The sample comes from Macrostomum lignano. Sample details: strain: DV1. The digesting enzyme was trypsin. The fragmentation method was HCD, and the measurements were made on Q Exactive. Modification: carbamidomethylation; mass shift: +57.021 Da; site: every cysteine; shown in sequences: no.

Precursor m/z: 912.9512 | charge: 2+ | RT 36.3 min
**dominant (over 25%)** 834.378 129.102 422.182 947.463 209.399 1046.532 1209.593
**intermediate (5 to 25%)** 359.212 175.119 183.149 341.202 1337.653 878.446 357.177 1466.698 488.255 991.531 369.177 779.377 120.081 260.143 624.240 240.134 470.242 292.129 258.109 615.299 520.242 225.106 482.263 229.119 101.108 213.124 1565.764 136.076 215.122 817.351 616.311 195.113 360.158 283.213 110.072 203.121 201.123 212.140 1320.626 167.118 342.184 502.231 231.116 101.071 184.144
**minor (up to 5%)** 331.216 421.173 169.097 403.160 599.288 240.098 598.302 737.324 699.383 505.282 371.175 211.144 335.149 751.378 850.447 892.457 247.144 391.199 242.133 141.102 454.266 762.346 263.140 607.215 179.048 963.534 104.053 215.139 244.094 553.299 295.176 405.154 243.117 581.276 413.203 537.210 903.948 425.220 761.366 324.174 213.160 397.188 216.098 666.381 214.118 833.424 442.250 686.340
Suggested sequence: KMVEQYVLPISDSCR (confidence 0.99)
Mods: only the fixed ones | Calculated mass: 1823.8910 Da | Share of listed intensity explained: 68% | Bond coverage: 13 of 14
Peak annotations:
834.378  y7
422.182  y3
947.463  y8
1046.532  y9
1209.593  y10
359.212  b3
175.119  y1
183.149  internal LP-CO
341.202  b3-H2O
1337.653  y11
878.446  b7
357.177  internal VEQ
1466.698  y12
488.255  b4
991.531  b8
779.377  b6
260.143  b2
624.240  y5
470.242  b4-H2O
292.129  internal QY
258.109  internal EQ
520.242  internal VEQY
229.119  internal VE
101.108  a1
1565.764  y13
136.076  Imm-Y
817.351  y7-NH3
616.311  b5
360.158  internal MVE
203.121  internal MV-CO
201.123  internal IS
1320.626  y11-NH3
342.184  b3-NH3
231.116  internal MV
101.071  Imm-Q
331.216  a3
421.173  internal EQY
403.160  internal EQY-H2O
599.288  b5-NH3
240.098  internal EQ-H2O
598.302  b5-H2O
737.324  y6
211.144  internal LP
335.149  y2
751.378  a6
850.447  a7
391.199  internal QYV
242.133  b2-H2O
762.346  b6-NH3
263.140  internal YV
607.215  y5-NH3
963.534  a8
104.053  Imm-M
405.154  y3-NH3
243.117  b2-NH3
413.203  internal PISD
537.210  y4
903.948  precursor-H2O 2+
761.366  b6-H2O
213.160  internal VL